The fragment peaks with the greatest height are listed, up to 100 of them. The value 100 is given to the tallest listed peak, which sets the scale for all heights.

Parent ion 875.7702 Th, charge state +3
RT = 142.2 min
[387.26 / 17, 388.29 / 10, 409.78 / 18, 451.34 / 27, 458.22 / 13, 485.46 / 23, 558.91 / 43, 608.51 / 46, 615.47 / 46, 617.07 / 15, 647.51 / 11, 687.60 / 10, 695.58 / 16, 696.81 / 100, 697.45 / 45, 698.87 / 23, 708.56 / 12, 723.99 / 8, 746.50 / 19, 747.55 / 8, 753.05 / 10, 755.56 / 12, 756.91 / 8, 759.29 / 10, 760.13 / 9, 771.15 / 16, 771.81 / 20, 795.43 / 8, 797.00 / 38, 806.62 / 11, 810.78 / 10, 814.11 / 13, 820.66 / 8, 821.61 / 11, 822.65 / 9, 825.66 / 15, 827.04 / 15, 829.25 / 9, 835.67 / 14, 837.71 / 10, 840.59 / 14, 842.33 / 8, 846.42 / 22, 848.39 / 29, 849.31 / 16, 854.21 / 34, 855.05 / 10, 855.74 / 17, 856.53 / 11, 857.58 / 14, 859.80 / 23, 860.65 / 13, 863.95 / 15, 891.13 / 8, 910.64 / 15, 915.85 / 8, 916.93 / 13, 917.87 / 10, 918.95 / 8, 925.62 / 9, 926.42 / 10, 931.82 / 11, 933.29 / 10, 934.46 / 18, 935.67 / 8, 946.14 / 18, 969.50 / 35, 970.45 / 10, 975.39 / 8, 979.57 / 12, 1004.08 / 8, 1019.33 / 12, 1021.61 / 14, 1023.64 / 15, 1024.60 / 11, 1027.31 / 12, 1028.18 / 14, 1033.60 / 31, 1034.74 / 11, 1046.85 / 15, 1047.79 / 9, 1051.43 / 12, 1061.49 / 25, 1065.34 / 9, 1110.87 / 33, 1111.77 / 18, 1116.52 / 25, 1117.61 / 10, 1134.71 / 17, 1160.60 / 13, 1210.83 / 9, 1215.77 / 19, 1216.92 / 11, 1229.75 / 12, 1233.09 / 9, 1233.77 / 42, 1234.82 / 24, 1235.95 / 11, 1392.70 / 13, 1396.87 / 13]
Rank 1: (tmtpro)-AEWDQVTVYLFC(triox)DDHK(tmtpro)
Assignment confidence: fair
Alternatives: n/a
Ions assigned: 451.34 (y(1) +K(tmtpro)) | 969.50 (y(5)) | 1116.52 (y(6) +F) | 1229.75 (y(7) +L) | 615.47 (y(7)^2) | 1392.70 (y(8) +Y) | 696.81 (y(8)^2) | 797.00 (y(10)^2 +TV) | 846.42 (y(11)^2 +V) | 910.64 (y(12)^2 +Q) | 934.46 (b(5)) | 1033.60 (b(6) +V) | 1134.71 (b(7) +T) | 1233.77 (b(8) +V) | 698.87 (b(9)^2 +Y) | 755.56 (b(10)^2 +L) | 829.25 (b(11)^2 +F) | 608.51 (b(8)-18^2) | 746.50 (y(9)^2 or b(10)-18^2) | 970.45 (y(5) M+1) | 1034.74 (b(6) M+1) | 1234.82 (b(8) M+1)

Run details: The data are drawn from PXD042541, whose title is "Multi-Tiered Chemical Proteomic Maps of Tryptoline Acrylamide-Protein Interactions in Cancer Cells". Species: Homo sapiens. Conditions of this sample: strain: Ramos; material: cells. The peptides come from proteins digested with trypsin. Fragmentation used: CID. Expect fragment mass errors of up to 0.5 m/z.